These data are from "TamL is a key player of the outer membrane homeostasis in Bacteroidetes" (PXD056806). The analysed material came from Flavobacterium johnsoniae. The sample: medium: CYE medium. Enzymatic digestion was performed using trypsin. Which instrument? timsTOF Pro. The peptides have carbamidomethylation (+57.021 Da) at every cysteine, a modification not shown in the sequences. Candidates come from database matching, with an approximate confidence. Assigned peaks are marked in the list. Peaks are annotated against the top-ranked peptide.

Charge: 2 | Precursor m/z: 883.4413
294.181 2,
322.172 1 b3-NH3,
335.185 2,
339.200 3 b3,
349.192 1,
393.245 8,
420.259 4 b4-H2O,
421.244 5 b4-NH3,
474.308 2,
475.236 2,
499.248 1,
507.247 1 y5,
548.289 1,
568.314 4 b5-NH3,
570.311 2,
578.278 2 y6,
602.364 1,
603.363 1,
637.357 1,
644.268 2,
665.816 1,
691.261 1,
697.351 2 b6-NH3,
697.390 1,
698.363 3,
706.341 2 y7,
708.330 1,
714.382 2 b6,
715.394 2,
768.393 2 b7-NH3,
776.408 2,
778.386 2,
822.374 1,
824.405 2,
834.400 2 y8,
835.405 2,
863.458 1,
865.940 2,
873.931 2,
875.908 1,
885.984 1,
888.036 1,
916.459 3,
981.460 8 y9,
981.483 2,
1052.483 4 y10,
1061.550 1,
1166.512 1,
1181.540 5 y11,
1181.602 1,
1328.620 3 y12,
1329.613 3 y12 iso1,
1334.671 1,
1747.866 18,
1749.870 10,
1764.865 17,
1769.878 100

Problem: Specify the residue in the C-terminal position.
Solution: The residue is lysine (K).

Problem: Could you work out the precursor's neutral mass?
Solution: In daltons, 1764.868, from (m/z − 1.00728) × 2.

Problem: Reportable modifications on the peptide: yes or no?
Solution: No, nothing to report.

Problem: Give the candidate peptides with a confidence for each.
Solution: QPLVFEAFQQADGSTK - very high

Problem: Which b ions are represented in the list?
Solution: b3 and b6.

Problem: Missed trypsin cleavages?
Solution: The peptide contains none.

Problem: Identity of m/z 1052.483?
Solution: Assignment for m/z 1052.483: y10, i.e. the last 10 residues (AFQQADGSTK), charge 1+.

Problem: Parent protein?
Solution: histidine kinase (BKM63_15460, A0A1J7BR68), residues 687 to 702 (shared; other genes: 1).